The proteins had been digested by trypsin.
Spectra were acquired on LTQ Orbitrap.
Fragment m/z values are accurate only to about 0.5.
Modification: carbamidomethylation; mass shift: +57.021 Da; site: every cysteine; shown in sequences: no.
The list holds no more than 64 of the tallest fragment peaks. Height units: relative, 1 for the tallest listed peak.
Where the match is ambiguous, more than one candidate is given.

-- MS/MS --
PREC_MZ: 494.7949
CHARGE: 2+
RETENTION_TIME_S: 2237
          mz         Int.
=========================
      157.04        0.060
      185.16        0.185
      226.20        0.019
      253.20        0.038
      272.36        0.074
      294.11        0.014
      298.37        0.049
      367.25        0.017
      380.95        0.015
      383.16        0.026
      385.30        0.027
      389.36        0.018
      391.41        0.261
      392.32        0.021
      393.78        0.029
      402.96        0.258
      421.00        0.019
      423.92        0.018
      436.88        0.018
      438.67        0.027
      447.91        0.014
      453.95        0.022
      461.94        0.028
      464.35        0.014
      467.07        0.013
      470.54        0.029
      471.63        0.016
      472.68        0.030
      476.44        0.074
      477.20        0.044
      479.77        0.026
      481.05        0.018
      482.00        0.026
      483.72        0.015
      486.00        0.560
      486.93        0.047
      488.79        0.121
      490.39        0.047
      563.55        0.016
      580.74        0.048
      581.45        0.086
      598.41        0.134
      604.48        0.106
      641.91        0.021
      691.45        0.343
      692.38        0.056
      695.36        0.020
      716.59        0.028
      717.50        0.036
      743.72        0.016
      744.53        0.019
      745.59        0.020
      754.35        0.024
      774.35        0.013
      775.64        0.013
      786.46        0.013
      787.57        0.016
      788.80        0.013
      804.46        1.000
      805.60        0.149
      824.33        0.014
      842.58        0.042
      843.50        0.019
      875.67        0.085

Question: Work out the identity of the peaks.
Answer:
y7+	804.46
p-H2O++	486.00
y6+	691.45
y3+	391.41
y7++	402.96
b2+	185.16
y7+ isotope	805.60
b6+	598.41
y5+	604.48
b6-NH3+	581.45
y8+	875.67
y6+ isotope	692.38
b3+	298.37
y4+	490.39
b8+	842.58
b4+	385.30
y3+ isotope	392.32
b8+ isotope	843.50

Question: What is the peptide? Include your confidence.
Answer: LALSNVPFK
Estimated probability: 99%
Next best: n/a

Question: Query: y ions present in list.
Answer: y3, y4, y5, y6, y7 and y8.

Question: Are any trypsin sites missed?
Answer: Zero missed sites.

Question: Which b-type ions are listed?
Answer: b2, b3, b4, b6 and b8.

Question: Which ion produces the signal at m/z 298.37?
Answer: Ion b3+ is the peak at m/z 298.37: the first 3 residues (LAL), charge 1+.